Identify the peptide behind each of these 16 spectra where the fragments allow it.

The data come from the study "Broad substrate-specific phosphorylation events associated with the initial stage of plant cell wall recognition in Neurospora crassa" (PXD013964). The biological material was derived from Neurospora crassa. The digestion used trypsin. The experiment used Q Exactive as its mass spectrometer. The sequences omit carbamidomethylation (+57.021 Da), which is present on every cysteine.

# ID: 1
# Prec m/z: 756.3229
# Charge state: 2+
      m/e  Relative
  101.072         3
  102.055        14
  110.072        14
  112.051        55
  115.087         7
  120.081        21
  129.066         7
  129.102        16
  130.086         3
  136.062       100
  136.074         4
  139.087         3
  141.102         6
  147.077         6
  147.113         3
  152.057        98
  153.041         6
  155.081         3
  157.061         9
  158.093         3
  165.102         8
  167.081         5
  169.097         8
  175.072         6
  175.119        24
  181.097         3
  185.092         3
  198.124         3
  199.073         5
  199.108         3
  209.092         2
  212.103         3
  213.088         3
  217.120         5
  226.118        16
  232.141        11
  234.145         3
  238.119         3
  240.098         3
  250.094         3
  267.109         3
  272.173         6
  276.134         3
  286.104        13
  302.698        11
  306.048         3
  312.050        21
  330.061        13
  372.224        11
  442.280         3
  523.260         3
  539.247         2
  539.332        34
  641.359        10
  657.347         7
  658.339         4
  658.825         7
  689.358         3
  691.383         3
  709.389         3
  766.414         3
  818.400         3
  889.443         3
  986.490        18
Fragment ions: 102.055 [imm E] | 147.077 [a2] | 157.061 [b2-H2O] | 158.093 [y1-NH3] | 175.072 [b2] | 175.119 [y1] | 232.141 [y2] | 286.104 [b3-H2O] | 442.280 [y4] | 539.332 [y5]
Ranking:
1. SSEADNTTS[Phospho]PPIGR	65%
2. SSEADNTT[Phospho]SPPIGR	20%
3. SSEADNT[Phospho]TSPPIGR	5%
Protein match: Myosin chain-like-1 protein (mcl-1, Q1K6U1)
Location: 59-72

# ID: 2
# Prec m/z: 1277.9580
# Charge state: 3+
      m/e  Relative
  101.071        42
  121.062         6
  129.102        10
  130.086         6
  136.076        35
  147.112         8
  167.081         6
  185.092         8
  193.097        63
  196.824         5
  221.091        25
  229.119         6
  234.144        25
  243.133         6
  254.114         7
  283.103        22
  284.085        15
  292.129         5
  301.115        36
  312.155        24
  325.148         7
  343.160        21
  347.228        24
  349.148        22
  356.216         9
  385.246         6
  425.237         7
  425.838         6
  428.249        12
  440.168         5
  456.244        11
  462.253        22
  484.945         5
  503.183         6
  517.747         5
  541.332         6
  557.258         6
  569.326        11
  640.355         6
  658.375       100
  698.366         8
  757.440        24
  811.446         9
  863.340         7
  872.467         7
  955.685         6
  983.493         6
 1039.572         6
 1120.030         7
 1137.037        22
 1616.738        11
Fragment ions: 101.071 [imm Q] | 129.102 [y1-H2O] | 130.086 [y1-NH3] | 136.076 [imm Y] | 147.112 [y1] | 167.081 [internal PS-H2O] | 185.092 [internal PS] | 193.097 [a2] | 221.091 [b2] | 229.119 [internal LD] | 234.144 [y2] | 243.133 [internal LE] | 292.129 [internal YQ] | 301.115 [internal QGD] | 312.155 [internal DVP] | 343.160 [internal PSSA] | 347.228 [y3] | 349.148 [b3] | 356.216 [internal LLE] | 425.237 [internal LDVP] | 456.244 [internal PSSAL] | 462.253 [y4] | 503.183 [b5-H2O] | 569.326 [internal PSSALL] | 658.375 [y6] | 757.440 [y7] | 863.340 [b9] | 872.467 [y8]
Ranking:
1. GYQGDPSSALLELLDPEQNGSFLDHYLDVPVDLSK	90%
Explained intensity: 75%
Protein match: Lon protease homolog, mitochondrial (pim1, Q7S8C4)
Location: 669-703

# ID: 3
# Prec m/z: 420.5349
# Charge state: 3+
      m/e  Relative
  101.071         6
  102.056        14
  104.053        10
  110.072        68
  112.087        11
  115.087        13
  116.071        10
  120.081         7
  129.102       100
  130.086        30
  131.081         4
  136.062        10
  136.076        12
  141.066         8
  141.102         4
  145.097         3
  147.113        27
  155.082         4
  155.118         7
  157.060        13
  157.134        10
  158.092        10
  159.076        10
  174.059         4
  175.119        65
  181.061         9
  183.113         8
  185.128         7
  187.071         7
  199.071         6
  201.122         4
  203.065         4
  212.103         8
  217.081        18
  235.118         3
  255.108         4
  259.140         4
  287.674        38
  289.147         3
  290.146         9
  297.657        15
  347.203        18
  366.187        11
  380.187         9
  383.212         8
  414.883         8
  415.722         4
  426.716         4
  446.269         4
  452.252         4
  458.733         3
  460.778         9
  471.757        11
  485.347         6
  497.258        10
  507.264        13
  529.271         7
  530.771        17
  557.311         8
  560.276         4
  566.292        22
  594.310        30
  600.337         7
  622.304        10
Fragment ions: 102.056 [imm E] | 112.087 [imm R-NH3] | 158.092 [y1-NH3] | 175.119 [y1] | 203.065 [b2] | 259.140 [y2-NH3] | 347.203 [y3] | 446.269 [y4] | 471.757 [y8(2+)] | 529.271 [y9(2+)]
Ranking:
1. SDDRPNEVATR	98%
Explained intensity: 18%
Protein match: SCD domain-containing protein (NCU01247, Q7RVT5)
Location: 167-177

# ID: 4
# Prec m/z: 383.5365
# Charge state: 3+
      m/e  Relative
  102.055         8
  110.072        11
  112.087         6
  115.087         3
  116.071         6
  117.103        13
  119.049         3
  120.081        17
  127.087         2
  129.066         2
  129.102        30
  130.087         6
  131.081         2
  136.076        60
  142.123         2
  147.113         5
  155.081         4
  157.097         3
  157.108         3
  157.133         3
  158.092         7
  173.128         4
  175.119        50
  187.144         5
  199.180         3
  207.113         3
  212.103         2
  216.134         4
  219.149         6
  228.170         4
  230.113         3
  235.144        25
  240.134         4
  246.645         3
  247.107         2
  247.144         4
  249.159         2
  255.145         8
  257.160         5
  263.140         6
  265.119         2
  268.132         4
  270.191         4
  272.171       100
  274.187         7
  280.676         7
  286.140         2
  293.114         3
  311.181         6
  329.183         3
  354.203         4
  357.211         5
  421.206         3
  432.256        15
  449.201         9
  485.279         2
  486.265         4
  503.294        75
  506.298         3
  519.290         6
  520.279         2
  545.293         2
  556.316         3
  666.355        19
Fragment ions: 102.055 [imm E] | 112.087 [imm R-NH3] | 136.076 [imm Y] | 157.108 [y1-H2O] | 158.092 [y1-NH3] | 175.119 [y1] | 228.170 [b2] | 255.145 [y2-NH3] | 272.171 [y2] | 357.211 [b3] | 421.206 [internal KEY] | 520.279 [b4]
Ranking:
1. VKEYIEDPR	90%
Explained intensity: 41%
Protein match: dihydrolipoyllysine-residue succinyltransferase (NCU02438, Q7S3Y3)
Location: 411-419

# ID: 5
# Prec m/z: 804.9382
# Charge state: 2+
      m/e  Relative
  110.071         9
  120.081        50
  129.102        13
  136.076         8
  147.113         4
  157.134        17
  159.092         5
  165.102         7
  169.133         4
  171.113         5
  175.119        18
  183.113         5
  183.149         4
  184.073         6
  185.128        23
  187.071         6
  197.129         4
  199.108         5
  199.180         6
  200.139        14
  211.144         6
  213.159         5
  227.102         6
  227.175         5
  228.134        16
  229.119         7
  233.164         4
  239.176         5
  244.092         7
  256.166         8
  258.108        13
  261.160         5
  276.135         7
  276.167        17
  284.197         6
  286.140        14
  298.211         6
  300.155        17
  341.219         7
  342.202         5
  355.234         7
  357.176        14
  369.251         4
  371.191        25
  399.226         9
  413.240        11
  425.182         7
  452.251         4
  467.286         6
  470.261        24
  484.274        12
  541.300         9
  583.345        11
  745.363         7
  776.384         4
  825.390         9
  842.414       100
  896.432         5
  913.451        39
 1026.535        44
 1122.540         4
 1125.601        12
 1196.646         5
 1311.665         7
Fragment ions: 157.134 [a2] | 159.092 [imm W] | 171.113 [internal AV] | 175.119 [y1] | 185.128 [b2] | 187.071 [internal DA] | 199.180 [internal LI-CO] | 213.159 [internal VL] | 227.175 [internal LI] | 229.119 [internal ID] | 276.167 [y2] | 284.197 [internal AVL] | 286.140 [internal DAV] | 298.211 [b3] | 300.155 [internal IDA] | 342.202 [internal LID] | 355.234 [internal AVLA] | 399.226 [internal IDAV] | 413.240 [b4] | 484.274 [b5] | 583.345 [b6] | 745.363 [y6] | 825.390 [y7-NH3] | 842.414 [y7] | 896.432 [y8-NH3] | 913.451 [y8] | 1026.535 [y9] | 1125.601 [y10] | 1196.646 [y11] | 1311.665 [y12]
Ranking:
1. ALIDAVLAPGPWETR	99%
Explained intensity: 58%
Protein match: Chromosome segregation protein Cse1 (NCU04104, Q1K6V2)
Location: 676-690

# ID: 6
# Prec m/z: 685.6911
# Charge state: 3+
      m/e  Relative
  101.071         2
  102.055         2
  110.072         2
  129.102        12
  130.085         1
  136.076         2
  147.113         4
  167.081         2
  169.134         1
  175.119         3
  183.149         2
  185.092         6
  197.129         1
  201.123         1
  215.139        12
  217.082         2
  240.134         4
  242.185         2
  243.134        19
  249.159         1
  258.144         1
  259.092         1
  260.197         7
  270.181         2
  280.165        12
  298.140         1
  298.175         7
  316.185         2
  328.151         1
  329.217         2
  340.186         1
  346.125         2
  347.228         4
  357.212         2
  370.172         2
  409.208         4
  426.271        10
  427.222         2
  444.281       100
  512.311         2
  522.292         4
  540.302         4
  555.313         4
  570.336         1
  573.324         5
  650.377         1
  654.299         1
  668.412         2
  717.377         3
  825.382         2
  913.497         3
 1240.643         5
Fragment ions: 101.071 [imm Q] | 102.055 [imm E] | 129.102 [y1-H2O] | 130.085 [y1-NH3] | 147.113 [y1] | 215.139 [a2] | 242.185 [y2-H2O] | 243.134 [b2] | 260.197 [y2] | 717.377 [y6] | 913.497 [y8] | 1240.643 [y11]
Ranking:
1. IEVSEEKPETPVAQEEIK	90%
Explained intensity: 26%
Protein match: Uncharacterized protein (NCU01283, V5IMD1)
Location: 476-493

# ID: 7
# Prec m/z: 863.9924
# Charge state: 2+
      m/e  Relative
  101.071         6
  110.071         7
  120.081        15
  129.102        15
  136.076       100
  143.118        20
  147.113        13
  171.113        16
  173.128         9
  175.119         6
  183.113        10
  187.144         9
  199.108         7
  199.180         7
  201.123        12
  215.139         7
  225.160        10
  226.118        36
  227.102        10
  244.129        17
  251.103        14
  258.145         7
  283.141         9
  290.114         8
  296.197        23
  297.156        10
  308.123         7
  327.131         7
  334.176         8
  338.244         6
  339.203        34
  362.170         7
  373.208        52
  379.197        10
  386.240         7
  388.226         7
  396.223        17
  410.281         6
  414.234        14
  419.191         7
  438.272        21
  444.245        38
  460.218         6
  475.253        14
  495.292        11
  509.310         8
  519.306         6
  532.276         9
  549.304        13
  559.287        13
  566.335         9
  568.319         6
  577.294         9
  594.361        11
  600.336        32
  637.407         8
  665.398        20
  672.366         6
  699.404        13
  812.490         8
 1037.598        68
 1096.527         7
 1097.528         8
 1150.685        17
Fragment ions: 101.071 [imm Q] | 129.102 [y1-H2O] | 136.076 [imm Y] | 143.118 [a2] | 147.113 [y1] | 171.113 [b2] | 199.108 [internal PE-CO] | 226.118 [internal PQ] | 227.102 [internal PE] | 244.129 [internal SGV] | 251.103 [internal YS] | 258.145 [y2-H2O] | 290.114 [internal YSG-H2O] | 308.123 [internal YSG] | 334.176 [b3] | 339.203 [internal LPQ] | 373.208 [y3] | 438.272 [internal VLPQ] | 444.245 [y4] | 460.218 [b5-H2O] | 495.292 [internal PQLVG] | 519.306 [y10(2+)] | 549.304 [a6] | 559.287 [b6-H2O] | 577.294 [b6] | 594.361 [internal PQLVGV] | 600.336 [y6] | 672.366 [b7-H2O] | 699.404 [y7] | 812.490 [y8] | 1037.598 [y10] | 1150.685 [y11]
Ranking:
1. GLYSGVLPQLVGVAPEK	99%
Explained intensity: 67%
Protein match: Mitochondrial aspartate-glutamate transporter AGC1 (NCU01241, Q1K816)
Location: 408-424

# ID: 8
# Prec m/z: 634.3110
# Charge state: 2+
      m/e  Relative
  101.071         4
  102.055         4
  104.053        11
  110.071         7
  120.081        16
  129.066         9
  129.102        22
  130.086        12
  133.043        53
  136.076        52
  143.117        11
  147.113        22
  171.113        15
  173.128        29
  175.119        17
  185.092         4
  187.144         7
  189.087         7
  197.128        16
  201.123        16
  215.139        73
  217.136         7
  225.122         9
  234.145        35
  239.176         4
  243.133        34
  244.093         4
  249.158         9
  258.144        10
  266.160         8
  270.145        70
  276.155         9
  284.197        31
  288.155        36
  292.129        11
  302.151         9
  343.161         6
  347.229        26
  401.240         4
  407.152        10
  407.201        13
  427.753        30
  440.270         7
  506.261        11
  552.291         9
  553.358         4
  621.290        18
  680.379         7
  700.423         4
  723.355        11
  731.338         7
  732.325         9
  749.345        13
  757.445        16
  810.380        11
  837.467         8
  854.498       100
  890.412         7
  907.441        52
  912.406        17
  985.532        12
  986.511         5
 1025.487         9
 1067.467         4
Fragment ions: 101.071 [imm Q] | 102.055 [a1] | 104.053 [imm M] | 129.102 [y1-H2O] | 130.086 [y1-NH3] | 136.076 [imm Y] | 147.113 [y1] | 215.139 [a2] | 225.122 [b2-H2O] | 243.133 [b2] | 258.144 [y2-H2O] | 276.155 [y2] | 343.161 [internal QDV] | 407.152 [internal YQD] | 407.201 [y3] | 506.261 [y4] | 621.290 [y5] | 731.338 [y6-H2O] | 732.325 [y6-NH3] | 749.345 [y6] | 912.406 [y7] | 1025.487 [y8]
Ranking:
1. EIIYQDVMEK	90%
Explained intensity: 33%
Protein match: Small ribosomal subunit protein mS45 (mrps35, Q7SHB2)
Location: 126-135

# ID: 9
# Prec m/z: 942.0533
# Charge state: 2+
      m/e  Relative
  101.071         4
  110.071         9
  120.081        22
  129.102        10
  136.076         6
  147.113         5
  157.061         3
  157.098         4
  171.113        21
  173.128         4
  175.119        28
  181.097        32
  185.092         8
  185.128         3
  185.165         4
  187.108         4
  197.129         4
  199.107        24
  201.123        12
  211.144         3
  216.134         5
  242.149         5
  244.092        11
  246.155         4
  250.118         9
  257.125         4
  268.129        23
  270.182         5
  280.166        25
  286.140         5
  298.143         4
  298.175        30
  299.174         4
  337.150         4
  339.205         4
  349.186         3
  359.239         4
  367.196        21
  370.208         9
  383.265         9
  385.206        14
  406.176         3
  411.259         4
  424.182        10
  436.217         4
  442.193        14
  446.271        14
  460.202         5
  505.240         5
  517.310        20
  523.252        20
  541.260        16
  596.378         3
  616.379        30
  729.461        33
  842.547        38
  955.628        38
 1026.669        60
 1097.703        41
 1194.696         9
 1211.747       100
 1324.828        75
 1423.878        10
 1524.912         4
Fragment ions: 157.061 [b2-H2O] | 157.098 [internal SP-CO] | 171.113 [internal VA] | 173.128 [internal TV-CO] | 175.119 [y1] | 181.097 [internal PT-H2O] | 185.092 [internal SP] | 185.128 [internal AL] | 199.107 [internal PT] | 201.123 [internal TV] | 244.092 [b3-H2O] | 246.155 [y2] | 257.125 [internal NAA] | 268.129 [internal SPT-H2O] | 280.166 [internal PTV-H2O] | 286.140 [internal SPT] | 298.175 [internal PTV] | 359.239 [y3] | 370.208 [internal INAA] | 385.206 [internal SPTV] | 411.259 [internal PTVI] | 442.193 [b5-H2O] | 446.271 [y4] | 460.202 [b5] | 517.310 [y5] | 541.260 [b6-H2O] | 616.379 [y6] | 729.461 [y7] | 842.547 [y8] | 955.628 [y9] | 1026.669 [y10] | 1097.703 [y11] | 1211.747 [y12] | 1324.828 [y13]
Ranking:
1. SSSPTVINAALLLVASLAR	99%
Explained intensity: 78%
Protein match: U3 small nucleolar RNA-associated protein 10 (rbg-5, Q7RZM8)
Location: 996-1014

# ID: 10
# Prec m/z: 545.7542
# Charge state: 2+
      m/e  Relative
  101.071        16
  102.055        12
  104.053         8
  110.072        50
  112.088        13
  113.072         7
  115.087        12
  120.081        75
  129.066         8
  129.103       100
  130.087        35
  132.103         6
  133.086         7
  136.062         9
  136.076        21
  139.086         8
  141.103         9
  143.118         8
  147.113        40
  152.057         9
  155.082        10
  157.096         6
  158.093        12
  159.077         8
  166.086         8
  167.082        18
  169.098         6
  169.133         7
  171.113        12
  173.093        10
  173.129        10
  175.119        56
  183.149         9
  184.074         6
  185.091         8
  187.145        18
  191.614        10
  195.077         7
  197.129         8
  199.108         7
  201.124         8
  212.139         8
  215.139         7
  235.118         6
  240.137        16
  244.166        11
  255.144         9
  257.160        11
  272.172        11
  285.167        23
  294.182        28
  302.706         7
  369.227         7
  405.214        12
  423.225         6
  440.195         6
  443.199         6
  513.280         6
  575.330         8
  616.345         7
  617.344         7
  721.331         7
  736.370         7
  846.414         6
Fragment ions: 101.071 [imm Q] | 102.055 [imm E] | 104.053 [imm M] | 120.081 [imm F] | 129.103 [y1-H2O] | 130.087 [y1-NH3] | 147.113 [y1] | 240.137 [b2-NH3] | 257.160 [b2] | 294.182 [y2] | 405.214 [y3-H2O] | 423.225 [y3] | 736.370 [y6-H3PO4] | 846.414 [b7-H3PO4]
Ranking:
1. KQS[Phospho]MIEFK	99%
Explained intensity: 41%
Protein match: Rho-type GTPase (cdc42, U9W2S4)
Location: 135-142

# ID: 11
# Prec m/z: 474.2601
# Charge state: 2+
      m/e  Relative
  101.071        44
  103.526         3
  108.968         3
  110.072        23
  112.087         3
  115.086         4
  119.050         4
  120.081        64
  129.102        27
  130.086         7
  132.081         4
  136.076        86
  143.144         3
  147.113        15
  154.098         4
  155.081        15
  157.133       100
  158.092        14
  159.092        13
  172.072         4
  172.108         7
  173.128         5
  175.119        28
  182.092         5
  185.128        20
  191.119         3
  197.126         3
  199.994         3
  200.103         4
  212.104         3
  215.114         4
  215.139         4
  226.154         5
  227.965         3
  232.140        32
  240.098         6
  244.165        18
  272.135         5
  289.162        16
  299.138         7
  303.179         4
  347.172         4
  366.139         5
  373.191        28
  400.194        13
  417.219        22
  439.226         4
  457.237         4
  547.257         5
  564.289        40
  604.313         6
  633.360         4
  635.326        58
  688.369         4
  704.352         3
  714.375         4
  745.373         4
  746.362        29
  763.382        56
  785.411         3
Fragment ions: 101.071 [imm Q] | 112.087 [imm R-NH3] | 120.081 [imm F] | 157.133 [a2] | 158.092 [y1-NH3] | 172.108 [internal QA-CO] | 175.119 [y1] | 185.128 [b2] | 200.103 [internal QA] | 272.135 [y2-NH3] | 289.162 [y2] | 347.172 [internal QAF] | 400.194 [y3-NH3] | 417.219 [y3] | 547.257 [y4-NH3] | 564.289 [y4] | 635.326 [y5] | 746.362 [y6-NH3] | 763.382 [y6]
Ranking:
1. AIQAFQNR	90%
Explained intensity: 57%
Protein match: alanine--glyoxylate transaminase (NCU01821, Q7RWC1)
Location: 276-283

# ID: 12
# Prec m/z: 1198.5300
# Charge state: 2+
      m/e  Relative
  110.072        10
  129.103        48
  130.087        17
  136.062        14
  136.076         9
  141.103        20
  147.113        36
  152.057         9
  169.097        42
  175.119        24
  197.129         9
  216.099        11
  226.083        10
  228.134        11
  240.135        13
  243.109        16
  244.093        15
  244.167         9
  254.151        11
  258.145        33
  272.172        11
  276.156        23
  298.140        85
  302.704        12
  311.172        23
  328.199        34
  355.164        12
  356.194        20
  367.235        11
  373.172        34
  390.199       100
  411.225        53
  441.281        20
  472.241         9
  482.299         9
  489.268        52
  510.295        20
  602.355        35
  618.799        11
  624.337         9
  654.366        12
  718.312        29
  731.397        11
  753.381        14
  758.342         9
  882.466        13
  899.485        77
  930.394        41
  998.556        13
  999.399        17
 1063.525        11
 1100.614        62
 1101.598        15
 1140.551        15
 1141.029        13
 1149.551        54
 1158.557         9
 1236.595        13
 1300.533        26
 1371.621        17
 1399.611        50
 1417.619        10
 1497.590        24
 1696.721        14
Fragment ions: 129.103 [y1-H2O] | 130.087 [y1-NH3] | 141.103 [internal PA-CO] | 147.113 [y1] | 169.097 [internal PA] | 197.129 [internal VP] | 216.099 [internal SAG] | 226.083 [internal NE-H2O] | 244.093 [internal NE] | 258.145 [y2-H2O] | 276.156 [y2] | 298.140 [internal PAE] | 373.172 [y3-NH3] | 390.199 [y3] | 411.225 [internal PAEL] | 472.241 [y4-NH3] | 489.268 [y4] | 510.295 [internal PAELV] | 602.355 [y5] | 624.337 [internal PAELVN] | 718.312 [b8] | 731.397 [y6] | 882.466 [y8-NH3] | 899.485 [y8] | 930.394 [b10] | 998.556 [y9] | 1063.525 [y21-H3PO4(2+)] | 1149.551 [precursor-H3PO4(2+)] | 1300.533 [b14-H3PO4] | 1399.611 [b15-H3PO4] | 1497.590 [b15]
Ranking:
1. GDSSAGSRPDS[Phospho]ATEVPAELVNEK	70%
2. GDSSAGSRPDSAT[Phospho]EVPAELVNEK	30%
Protein match: Purine transporter (NCU01882, V5IRE8)
Location: 568-590

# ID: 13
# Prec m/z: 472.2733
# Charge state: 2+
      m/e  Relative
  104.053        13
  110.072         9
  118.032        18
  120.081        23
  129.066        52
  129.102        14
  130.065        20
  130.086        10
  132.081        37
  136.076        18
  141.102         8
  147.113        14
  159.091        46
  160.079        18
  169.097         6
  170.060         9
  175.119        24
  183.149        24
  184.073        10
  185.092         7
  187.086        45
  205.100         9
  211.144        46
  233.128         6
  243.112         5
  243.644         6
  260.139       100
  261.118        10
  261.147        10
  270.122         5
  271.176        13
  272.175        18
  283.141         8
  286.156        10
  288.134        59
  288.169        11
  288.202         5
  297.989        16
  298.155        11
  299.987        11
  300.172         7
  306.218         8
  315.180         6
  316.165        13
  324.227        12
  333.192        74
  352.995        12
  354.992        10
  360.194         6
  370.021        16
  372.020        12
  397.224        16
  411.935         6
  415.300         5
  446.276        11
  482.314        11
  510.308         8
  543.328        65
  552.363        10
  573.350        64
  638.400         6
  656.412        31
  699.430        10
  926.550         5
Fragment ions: 129.102 [y1-H2O] | 130.086 [y1-NH3] | 147.113 [y1] | 159.091 [imm W] | 260.139 [a2] | 270.122 [b2-H2O] | 288.134 [b2] | 315.180 [y2-H2O] | 316.165 [y2-NH3] | 324.227 [internal LPL] | 333.192 [y2] | 397.224 [internal WLP] | 446.276 [y3] | 510.308 [internal WLPL] | 543.328 [y4] | 656.412 [y5]
Ranking:
1. TWLPLWK	99%
Explained intensity: 40%
Protein match: N-acetyltransferase domain-containing protein (NCU08390, Q7SD61)
Location: 143-149

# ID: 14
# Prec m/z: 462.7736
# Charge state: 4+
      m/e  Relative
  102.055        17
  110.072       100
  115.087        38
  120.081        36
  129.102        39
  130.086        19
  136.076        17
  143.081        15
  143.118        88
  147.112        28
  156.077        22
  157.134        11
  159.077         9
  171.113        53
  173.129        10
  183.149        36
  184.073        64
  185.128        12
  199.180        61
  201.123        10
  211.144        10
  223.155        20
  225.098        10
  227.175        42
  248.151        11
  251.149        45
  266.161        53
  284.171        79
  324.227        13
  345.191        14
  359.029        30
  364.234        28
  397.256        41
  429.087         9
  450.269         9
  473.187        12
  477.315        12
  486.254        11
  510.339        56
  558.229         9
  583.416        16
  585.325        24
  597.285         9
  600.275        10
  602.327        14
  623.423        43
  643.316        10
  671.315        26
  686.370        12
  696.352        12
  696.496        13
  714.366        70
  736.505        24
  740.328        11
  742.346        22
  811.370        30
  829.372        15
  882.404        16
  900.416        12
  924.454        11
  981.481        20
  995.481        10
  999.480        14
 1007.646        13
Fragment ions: 110.072 [imm H] | 120.081 [imm F] | 129.102 [y1-H2O] | 130.086 [y1-NH3] | 143.118 [a2] | 147.112 [y1] | 171.113 [b2] | 266.161 [y2-H2O] | 284.171 [y2] | 364.234 [internal LLH] | 397.256 [y3] | 477.315 [internal ILLH] | 510.339 [y4] | 623.423 [y5] | 736.505 [y6] | 981.481 [b10-H2O] | 999.480 [b10] | 1007.646 [y9]
Ranking:
1. VAADFSHLASILILLHK	99%
Explained intensity: 45%
Protein match: ER lumen protein-retaining receptor (NCU06771, Q1K8Z8)
Location: 8-24

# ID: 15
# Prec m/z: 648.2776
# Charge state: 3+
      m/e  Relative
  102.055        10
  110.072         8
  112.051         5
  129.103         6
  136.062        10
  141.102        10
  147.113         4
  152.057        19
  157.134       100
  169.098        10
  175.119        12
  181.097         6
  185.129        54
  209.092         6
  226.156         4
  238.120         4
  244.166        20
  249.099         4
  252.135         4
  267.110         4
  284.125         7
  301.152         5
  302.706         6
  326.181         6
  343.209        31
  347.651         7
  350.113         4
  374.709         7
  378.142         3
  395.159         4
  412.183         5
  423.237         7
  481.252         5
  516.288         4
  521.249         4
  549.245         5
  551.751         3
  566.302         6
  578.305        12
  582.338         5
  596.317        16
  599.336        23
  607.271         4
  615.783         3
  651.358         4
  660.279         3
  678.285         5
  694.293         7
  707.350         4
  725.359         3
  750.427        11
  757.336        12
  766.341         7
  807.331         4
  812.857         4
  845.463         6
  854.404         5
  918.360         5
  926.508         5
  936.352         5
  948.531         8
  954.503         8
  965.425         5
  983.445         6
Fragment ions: 102.055 [imm E] | 110.072 [imm H] | 141.102 [internal PA-CO] | 157.134 [a2] | 169.098 [internal PA] | 175.119 [y1] | 185.129 [b2] | 249.099 [internal HE-H2O] | 267.110 [internal HE] | 284.125 [internal PAD] | 326.181 [y3-NH3] | 343.209 [y3] | 347.651 [y6(2+)] | 412.183 [internal PADQ] | 549.245 [internal PADQH] | 551.751 [b10-H2O(2+)] | 596.317 [y6-H3PO4] | 678.285 [internal PADQHE] | 694.293 [y6] | 766.341 [y14-H3PO4(2+)] | 854.404 [y8-H3PO4] | 983.445 [y9-H3PO4]
Ranking:
1. ALEPADQHEEEPSS[Phospho]PAR	70%
2. ALEPADQHEEEPS[Phospho]SPAR	25%
Protein match: Actin binding protein (NCU10073, Q7S016)
Location: 563-579

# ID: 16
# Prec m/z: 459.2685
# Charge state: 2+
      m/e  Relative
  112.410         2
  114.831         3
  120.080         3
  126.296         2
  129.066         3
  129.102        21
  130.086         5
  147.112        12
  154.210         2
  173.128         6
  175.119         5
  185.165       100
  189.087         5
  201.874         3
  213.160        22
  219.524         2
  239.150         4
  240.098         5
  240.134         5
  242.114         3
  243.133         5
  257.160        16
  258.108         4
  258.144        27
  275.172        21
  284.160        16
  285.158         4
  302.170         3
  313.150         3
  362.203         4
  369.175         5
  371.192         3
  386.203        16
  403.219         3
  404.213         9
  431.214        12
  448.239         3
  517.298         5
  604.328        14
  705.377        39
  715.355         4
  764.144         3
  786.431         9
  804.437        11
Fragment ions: 129.102 [y1-H2O] | 130.086 [y1-NH3] | 147.112 [y1] | 185.165 [a2] | 189.087 [internal TS] | 213.160 [b2] | 240.098 [internal EQ-H2O] | 243.133 [internal IE] | 257.160 [y2-H2O] | 258.108 [internal EQ] | 258.144 [y2-NH3] | 275.172 [y2] | 284.160 [internal TSI-H2O] | 302.170 [internal TSI] | 371.192 [internal IEQ] | 386.203 [y3-H2O] | 404.213 [y3] | 431.214 [internal TSIE] | 517.298 [y4] | 604.328 [y5] | 705.377 [y6] | 786.431 [y7-H2O] | 804.437 [y7]
Ranking:
1. IVTSIEQK	99%
Explained intensity: 84%
Protein match: 14-3-3 family protein 7 (nfh-2, Q7RVK6)
Location: 61-68